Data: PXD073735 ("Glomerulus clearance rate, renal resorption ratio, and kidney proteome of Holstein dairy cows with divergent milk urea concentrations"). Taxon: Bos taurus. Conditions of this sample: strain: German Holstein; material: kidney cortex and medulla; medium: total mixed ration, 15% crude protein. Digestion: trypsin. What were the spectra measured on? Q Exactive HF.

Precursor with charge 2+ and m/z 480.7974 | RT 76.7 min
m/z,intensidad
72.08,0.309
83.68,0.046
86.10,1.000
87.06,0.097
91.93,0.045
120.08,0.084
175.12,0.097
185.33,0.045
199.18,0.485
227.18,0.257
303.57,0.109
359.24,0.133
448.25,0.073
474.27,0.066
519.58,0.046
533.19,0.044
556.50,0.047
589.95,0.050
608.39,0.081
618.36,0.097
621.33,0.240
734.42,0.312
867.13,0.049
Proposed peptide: LLLFDALR 0.98
Elemental formula: C46H77N11O11
Monoisotopic mass: 959.5804 Da
Precursor mass error: -0.2 ppm
Bond coverage: 5 of 7
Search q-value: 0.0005
Protein match: Adenylyltransferase and sulfurtransferase MOCS3 (MOCS3, A1A4L8)
Protein positions: 273-280
Measured neutral mass: 959.580 Da
Residues the ladder does not order: A6-L7
Peak identities: y1 +R 175.12; y3 +AL 359.24; y4 +D 474.27; y5 +F 621.33; y6 +L 734.42; b2 +LL 227.18; a2 199.18; imm(L/I) 86.10; imm(F) 120.08